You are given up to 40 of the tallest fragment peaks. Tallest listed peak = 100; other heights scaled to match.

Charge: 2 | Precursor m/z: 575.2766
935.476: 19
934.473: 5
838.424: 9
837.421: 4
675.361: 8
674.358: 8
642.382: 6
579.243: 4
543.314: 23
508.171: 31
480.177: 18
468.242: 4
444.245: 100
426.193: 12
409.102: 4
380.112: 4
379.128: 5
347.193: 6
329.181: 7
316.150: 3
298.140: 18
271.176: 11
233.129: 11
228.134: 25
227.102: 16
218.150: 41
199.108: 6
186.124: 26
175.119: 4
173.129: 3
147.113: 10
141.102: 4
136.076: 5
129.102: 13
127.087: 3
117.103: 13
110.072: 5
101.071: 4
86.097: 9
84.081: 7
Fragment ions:
mz,ion
147.113,y1 +K
218.150,y2 +A
347.193,y3 +E
444.245,y4 +P
543.314,y5 +V
642.382,y6 +V
228.134,b2 +VQ
379.128,b3 +C[Trioxidation]
508.171,b4 +E
129.102,y1-H2O
329.181,y3-H2O
480.177,a4
199.108,int(PE-CO)
227.102,int(PE)
298.140,int(PEA)
380.112,int(C[Trioxidation]EV)
409.102,int(QC[Trioxidation]E)
84.081,imm(K-NH3)
101.071,imm(Q)
Peptide call: VQC[Trioxidation]EVVPEAK, probability 90%
PTMs: trioxidation on C3 | Chemical formula: C47H80N12O19S | Share of listed intensity explained: 67% | Bonds covered: 8 of 9 | Neutral mass: 1148.539 Da | Order taken from the database: V1-Q2

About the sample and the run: The sample analysed here came from Canis lupus familiaris. Protease used: trypsin. What were the spectra measured on? Q Exactive Plus.